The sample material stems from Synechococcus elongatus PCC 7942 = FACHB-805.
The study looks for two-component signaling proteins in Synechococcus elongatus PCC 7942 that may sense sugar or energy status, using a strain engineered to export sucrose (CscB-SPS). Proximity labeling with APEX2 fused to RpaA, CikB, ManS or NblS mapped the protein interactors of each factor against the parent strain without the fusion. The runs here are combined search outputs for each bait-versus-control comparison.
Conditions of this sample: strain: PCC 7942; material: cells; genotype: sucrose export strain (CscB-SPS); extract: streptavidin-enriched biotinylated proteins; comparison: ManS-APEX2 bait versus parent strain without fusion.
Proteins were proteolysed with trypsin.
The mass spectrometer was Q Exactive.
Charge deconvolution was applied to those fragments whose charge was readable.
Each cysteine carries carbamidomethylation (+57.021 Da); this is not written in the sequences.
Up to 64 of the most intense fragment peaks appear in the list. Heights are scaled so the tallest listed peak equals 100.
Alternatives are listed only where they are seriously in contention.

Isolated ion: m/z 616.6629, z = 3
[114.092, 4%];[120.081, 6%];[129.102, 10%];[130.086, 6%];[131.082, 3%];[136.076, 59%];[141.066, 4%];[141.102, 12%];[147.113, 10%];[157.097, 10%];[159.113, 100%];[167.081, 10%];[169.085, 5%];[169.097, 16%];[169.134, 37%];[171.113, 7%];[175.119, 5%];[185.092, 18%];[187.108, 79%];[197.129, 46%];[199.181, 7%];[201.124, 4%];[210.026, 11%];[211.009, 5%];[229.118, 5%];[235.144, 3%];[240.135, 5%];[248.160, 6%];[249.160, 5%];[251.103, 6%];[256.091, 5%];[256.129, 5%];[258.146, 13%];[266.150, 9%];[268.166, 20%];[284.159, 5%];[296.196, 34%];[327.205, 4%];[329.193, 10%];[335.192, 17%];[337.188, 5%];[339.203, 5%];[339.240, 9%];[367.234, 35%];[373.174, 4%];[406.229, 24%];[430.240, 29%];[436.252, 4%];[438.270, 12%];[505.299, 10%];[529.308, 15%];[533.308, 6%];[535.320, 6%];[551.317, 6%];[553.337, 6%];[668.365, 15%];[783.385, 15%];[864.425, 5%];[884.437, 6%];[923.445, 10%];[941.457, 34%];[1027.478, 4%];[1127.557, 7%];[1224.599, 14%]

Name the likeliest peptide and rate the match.
1) SVAPVVAPSVGTN[+0.9840]YVASTK (very strong)

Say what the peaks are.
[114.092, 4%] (?);[120.081, 6%] (?);[129.102, 10%] (y1-18);[130.086, 6%] (y1-17);[131.082, 3%] (?);[136.076, 59%] (Y immonium);[141.066, 4%] (?);[141.102, 12%] (?);[147.113, 10%] (y1);[157.097, 10%] (VG internal);[159.113, 100%] (a2);[167.081, 10%] (PS-18 internal);[169.085, 5%] (?);[169.097, 16%] (b2-18);[169.134, 37%] (PV-28 internal);[171.113, 7%] (VA internal);[175.119, 5%] (?);[185.092, 18%] (PS internal);[187.108, 79%] (b2);[197.129, 46%] (PV internal);[199.181, 7%] (?);[201.124, 4%] (?);[210.026, 11%] (?);[211.009, 5%] (?);[229.118, 5%] (?);[235.144, 3%] (?);[240.135, 5%] (b3-18);[248.160, 6%] (y2);[249.160, 5%] (?);[251.103, 6%] (?);[256.091, 5%] (?);[256.129, 5%] (APS internal);[258.146, 13%] (b3);[266.150, 9%] (PSV-18 internal);[268.166, 20%] (VAP internal);[284.159, 5%] (PSV internal);[296.196, 34%] (PVV internal);[327.205, 4%] (?);[329.193, 10%] (?);[335.192, 17%] (y3);[337.188, 5%] (b4-18);[339.203, 5%] (?);[339.240, 9%] (?);[367.234, 35%] (VAPV internal);[373.174, 4%] (VGTN[+0.9840] internal);[406.229, 24%] (y4);[430.240, 29%] (?);[436.252, 4%] (b5-18);[438.270, 12%] (?);[505.299, 10%] (y5);[529.308, 15%] (?);[533.308, 6%] (?);[535.320, 6%] (b6-18);[551.317, 6%] (PVVAPS internal);[553.337, 6%] (b6);[668.365, 15%] (y6);[783.385, 15%] (y7);[864.425, 5%] (?);[884.437, 6%] (y8);[923.445, 10%] (y9-18);[941.457, 34%] (y9);[1027.478, 4%] (?);[1127.557, 7%] (y11);[1224.599, 14%] (y12)

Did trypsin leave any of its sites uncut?
The peptide contains none.

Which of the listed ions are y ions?
y1, y2, y3, y4, y5, y6, y7, y8, y9, y11 and y12.

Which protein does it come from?
Phycobilisome rod linker polypeptide (Synpcc7942_1050, Q31PD9), residues 198 to 216 (shared; other genes: 1).